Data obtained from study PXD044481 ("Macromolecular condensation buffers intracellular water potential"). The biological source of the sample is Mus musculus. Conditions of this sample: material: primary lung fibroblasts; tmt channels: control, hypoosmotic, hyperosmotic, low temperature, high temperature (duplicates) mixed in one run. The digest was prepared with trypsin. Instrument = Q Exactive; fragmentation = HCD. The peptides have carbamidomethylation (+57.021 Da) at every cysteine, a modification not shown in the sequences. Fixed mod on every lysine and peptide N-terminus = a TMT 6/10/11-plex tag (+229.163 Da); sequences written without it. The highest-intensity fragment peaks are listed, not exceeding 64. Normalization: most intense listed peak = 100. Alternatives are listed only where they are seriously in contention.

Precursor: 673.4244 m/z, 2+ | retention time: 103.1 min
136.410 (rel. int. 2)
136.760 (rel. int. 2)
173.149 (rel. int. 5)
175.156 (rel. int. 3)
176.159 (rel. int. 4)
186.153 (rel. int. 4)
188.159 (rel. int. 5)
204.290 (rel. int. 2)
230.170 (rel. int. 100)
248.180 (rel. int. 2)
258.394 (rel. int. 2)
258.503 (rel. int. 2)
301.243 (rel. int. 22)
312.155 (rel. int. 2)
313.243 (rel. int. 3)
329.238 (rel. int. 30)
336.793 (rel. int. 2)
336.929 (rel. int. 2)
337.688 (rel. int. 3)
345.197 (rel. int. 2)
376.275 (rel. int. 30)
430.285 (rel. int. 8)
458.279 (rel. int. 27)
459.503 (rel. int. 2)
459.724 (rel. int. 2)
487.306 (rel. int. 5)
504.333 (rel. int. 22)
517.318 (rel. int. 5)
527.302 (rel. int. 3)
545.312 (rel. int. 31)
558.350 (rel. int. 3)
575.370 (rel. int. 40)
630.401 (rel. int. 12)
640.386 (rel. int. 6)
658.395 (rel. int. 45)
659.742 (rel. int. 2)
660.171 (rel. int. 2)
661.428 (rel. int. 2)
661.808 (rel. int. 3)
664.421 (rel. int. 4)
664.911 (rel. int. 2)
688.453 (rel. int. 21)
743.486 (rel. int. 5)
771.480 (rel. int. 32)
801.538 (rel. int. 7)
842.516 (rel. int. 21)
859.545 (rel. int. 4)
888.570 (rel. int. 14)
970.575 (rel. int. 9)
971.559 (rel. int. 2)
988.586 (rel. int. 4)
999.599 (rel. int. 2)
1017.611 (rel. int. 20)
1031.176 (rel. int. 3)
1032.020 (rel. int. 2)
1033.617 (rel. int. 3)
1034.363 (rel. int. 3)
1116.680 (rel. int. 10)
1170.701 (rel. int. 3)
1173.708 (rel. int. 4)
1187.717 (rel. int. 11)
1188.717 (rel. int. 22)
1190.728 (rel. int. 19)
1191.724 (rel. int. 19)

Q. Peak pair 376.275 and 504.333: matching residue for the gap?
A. Delta = 128.058; match: glutamine (Q) (residue mass 128.059).

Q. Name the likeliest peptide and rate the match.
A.
- VESLIAQK [confident, 99%]

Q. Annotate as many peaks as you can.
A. 230.170 whole tag, 301.243 a1, 329.238 b1, 376.275 y1, 430.285 a2, 458.279 b2, 487.306 y2-NH3, 504.333 y2, 517.318 a3, 527.302 b3-H2O, 545.312 b3, 575.370 y3, 630.401 a4, 640.386 b4-H2O, 658.395 b4, 664.421 prec-H2O++, 664.911 prec-NH3++, 688.453 y4, 743.486 a5, 771.480 b5, 801.538 y5, 842.516 b6, 888.570 y6, 970.575 b7, 999.599 y7-H2O, 1017.611 y7

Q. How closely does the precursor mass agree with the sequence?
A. The error is -3.0 ppm relative to the theoretical m/z of 673.4264.

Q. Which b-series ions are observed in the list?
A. b1, b2, b3, b4, b5, b6 and b7.